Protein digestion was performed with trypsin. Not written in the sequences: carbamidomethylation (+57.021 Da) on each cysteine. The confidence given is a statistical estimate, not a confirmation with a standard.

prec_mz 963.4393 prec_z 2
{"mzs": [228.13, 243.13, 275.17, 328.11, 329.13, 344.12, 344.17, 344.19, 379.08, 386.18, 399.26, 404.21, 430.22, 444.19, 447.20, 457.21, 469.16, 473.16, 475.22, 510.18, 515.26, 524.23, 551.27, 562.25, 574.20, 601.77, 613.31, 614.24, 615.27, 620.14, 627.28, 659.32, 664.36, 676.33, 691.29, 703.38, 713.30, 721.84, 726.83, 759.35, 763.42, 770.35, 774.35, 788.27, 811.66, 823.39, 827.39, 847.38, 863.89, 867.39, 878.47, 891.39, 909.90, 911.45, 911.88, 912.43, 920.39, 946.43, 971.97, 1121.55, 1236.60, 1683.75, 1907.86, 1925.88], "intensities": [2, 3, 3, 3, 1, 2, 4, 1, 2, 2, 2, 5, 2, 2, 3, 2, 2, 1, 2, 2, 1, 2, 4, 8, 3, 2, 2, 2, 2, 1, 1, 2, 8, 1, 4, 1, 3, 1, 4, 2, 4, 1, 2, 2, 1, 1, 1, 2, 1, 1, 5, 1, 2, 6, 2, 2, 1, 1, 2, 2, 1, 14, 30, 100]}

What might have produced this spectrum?
LETMSENNEDVLFEAGK, confident

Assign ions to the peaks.
243.13 is b2, 275.17 is y3, 344.17 is b3, 404.21 is y4, 457.21 is b4-H2O, 475.22 is b4, 551.27 is y5, 562.25 is b5, 664.36 is y6, 691.29 is b6, 763.42 is y7, 878.47 is y8, 1121.55 is y10, 1683.75 is y15, 1925.88 is p

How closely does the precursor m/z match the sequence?
The calculated m/z equals 963.4435; accordingly, the error equals -4.3 ppm.

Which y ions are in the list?
y3, y4, y5, y6, y7, y8, y10 and y15.

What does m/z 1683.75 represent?
m/z 1683.75 is identified as y15, representing the last 15 residues (TMSENNEDVLFEAGK), charge 1+.

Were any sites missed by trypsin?
Zero missed sites.